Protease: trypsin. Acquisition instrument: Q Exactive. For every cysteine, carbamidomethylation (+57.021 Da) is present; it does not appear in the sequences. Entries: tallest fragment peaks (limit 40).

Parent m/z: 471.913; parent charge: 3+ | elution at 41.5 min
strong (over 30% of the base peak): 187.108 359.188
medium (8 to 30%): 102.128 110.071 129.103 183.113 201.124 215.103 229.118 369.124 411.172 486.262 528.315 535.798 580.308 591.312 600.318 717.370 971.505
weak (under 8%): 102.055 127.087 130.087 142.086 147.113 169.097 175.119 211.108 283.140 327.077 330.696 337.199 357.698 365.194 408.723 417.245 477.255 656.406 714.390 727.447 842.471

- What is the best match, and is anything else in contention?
  DVEVEDAKPANVK (confident, 99%)

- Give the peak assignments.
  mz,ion
147.11,y1
528.32,y5
656.41,y6
727.45,y7
842.47,y8
486.26,y9^2
535.80,y10^2
600.32,y11^2
215.10,b2
129.10,y1-H2O
130.09,y1-NH3
477.26,y9-H2O^2
591.31,y11-H2O^2
187.11,a2
169.10,int PA
201.12,int VE-CO
211.11,int VE-H2O
229.12,int VE
283.14,int PAN
102.06,imm. E
Looks chimeric with: GAVHYLER [z=2] - y1 175.12, b4 365.19, y3 417.25, y4 580.31, y5 717.37